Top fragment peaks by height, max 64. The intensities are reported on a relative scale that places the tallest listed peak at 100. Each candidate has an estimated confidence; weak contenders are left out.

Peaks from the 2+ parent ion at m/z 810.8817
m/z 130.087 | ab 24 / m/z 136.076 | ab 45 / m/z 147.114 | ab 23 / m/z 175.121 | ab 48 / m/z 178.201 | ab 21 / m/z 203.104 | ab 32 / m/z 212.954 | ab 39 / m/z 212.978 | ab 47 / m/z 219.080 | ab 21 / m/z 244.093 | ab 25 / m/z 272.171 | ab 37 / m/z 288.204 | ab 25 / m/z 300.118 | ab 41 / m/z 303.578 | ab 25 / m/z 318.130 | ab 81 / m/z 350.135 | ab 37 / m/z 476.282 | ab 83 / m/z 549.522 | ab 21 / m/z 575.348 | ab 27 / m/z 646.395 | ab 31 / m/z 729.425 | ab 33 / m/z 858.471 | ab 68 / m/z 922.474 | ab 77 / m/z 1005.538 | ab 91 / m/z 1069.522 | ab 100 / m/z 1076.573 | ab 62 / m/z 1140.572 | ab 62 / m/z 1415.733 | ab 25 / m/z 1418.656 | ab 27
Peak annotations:
136.08: Imm-Y
175.12: y1
203.10: b2
219.08: internal M(+15.99)A
288.20: y2
300.12: b3-H2O
318.13: b3
350.14: internal DYA
476.28: y4
575.35: y5
646.40: y6
729.43: y7-CH4SO
858.47: y8-CH4SO
922.47: y8
1005.54: y9-CH4SO
1069.52: y9
1076.57: y10-CH4SO
1140.57: y10
1418.66: y12
ID: TTDYAFEM(+15.99)AVSTIR (confidence 99%)
Molecular formula: C70H109N17O25S
Calculated monoisotopic mass: 1619.7501 Da
Cleavages seen: 10 of 13
Observed mass: 1619.749 Da
Stretches of unproven order: E7-M8, S11-T12

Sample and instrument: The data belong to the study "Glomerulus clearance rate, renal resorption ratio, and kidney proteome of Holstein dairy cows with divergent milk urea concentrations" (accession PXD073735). Sample from Bos taurus. The sample: strain: German Holstein; material: kidney cortex and medulla; medium: total mixed ration, 15% crude protein. Digestion was done with trypsin. Note that the instrument was Q Exactive HF.